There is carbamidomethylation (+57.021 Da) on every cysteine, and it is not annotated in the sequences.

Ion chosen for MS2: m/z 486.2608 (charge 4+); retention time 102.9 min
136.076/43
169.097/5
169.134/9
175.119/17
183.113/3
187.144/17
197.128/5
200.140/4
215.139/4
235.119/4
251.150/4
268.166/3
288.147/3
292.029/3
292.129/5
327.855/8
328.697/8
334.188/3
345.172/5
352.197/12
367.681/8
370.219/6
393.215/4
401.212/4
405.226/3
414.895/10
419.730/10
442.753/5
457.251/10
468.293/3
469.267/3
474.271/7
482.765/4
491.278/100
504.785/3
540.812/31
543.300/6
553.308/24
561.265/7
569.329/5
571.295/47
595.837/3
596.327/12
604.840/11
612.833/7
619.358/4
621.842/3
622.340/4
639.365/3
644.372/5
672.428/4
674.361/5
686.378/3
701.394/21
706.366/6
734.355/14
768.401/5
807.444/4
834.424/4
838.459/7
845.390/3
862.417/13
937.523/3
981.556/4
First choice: RVGGSNYQVPVEVRPER (0.99)
Monoisotopic mass: 1941.0181 Da
Precursor error: -2.0 ppm
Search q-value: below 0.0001
Organism: Staphylococcus aureus
Neutral mass: 1941.014 Da
Stretches of unproven order: R1-G4, V13-R14, P15-E16
Matched peaks: 136.076 (Y immonium), 169.134 (internal VP-CO), 175.119 (y1), 197.128 (internal VP), 292.129 (internal YQ), 327.855 (y8+++), 328.697 (y5++), 367.681 (b7++), 370.219 (b4), 393.215 (y6++), 401.212 (y3), 442.753 (y7++), 457.251 (b5), 482.765 (y8-NH3++), 491.278 (y8++), 540.812 (y9++), 543.300 (a6), 571.295 (b6), 595.837 (y10-H2O++), 596.327 (y10-NH3++), 604.840 (y10++), 639.365 (y5-NH3), 686.378 (y11++), 706.366 (a7), 734.355 (b7), 768.401 (y6-NH3), 834.424 (a8), 845.390 (b8-NH3), 862.417 (b8), 981.556 (y8)

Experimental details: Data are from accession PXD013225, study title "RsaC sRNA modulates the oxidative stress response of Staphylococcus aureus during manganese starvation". This sample is of Staphylococcus aureus origin. The study examines how the atypical small RNA RsaC of Staphylococcus aureus controls the oxidative stress response, manganese import and nutritional immunity. Label-free proteomics compared cytoplasmic proteins of tested strains grown for 6 h in BHI or in manganese-depleted (chelex-treated) BHI with or without added MnCl2. Sample conditions: material: cytoplasmic proteins; method: label-free nanoLC-MS/MS. Proteolytic enzyme: trypsin.